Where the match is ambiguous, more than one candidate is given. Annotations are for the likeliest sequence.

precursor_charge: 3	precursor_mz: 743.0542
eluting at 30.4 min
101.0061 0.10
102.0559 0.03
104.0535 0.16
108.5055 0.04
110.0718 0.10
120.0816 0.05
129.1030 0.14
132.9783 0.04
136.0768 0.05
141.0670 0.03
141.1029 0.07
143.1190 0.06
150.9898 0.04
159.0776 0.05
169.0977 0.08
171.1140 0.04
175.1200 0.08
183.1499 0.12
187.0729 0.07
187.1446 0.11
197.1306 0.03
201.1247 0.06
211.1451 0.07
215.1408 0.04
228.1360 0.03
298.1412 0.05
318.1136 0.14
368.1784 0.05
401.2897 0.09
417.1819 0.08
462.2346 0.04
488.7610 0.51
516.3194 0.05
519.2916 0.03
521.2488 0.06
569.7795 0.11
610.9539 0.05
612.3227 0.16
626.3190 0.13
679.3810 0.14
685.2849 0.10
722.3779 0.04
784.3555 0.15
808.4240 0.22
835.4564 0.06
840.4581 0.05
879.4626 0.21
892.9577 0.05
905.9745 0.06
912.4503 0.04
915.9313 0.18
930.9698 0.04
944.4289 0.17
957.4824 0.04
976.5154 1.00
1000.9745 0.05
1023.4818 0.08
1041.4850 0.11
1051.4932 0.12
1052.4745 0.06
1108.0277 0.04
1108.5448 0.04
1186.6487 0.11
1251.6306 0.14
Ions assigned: y1 +R (175.1200) | y3 +LI (401.2897) | y4 +D (516.3194) | y5 +Y (679.3810) | y6 +E (808.4240) | y7 +A (879.4626) | y8 +P (976.5154) | y8^2+ (488.7610) | y10 +PL (1186.6487) | y14^2+ (840.4581) | b2 +AD (187.0729) | b3 +M (318.1136) | b4 +V (417.1819) | b6 +MH (685.2849) | b7 +V (784.3555) | b8 +K (912.4503) | b9 +E (1041.4850) | b9^2+ (521.2488) | b10^2+ +P (569.7795) | b11 +L (1251.6306) | b11^2+ (626.3190) | b9-H2O (1023.4818) | a2 (159.0776) | internal PA-CO (141.1029) | internal PA (169.0977) | internal PL-CO (183.1499) | internal PL (211.1451) | internal PAE (298.1412) | internal VMH (368.1784) | Imm-E (102.0559) | Imm-M (104.0535) | Imm-H (110.0718) | Imm-Y (136.0768)
First choice: ADMVMHVKEPLPAEYDLIR [99%]
Modifications: none; Calculated monoisotopic mass: 2226.1177 Da; Matched intensity: 69%; Backbone bonds with an ion: 16 of 18; Stretches of unproven order: A1-D2

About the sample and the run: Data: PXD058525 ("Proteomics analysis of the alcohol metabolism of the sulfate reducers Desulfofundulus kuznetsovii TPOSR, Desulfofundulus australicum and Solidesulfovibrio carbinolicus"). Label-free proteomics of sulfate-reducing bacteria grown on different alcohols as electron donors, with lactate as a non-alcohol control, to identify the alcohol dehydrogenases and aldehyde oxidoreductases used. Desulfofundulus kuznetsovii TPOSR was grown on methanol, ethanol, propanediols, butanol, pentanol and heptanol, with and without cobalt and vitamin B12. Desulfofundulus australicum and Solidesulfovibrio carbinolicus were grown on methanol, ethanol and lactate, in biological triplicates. The sample: material: cells; genotype: wild type; treatment: electron donor: methanol; dose: 20 mM; medium: sulfate basal medium with cobalt and vitamin B12; time: mid-exponential phase. The peptides result from digestion with trypsin. Note that the data were acquired on Orbitrap Exploris 480 with HCD fragmentation.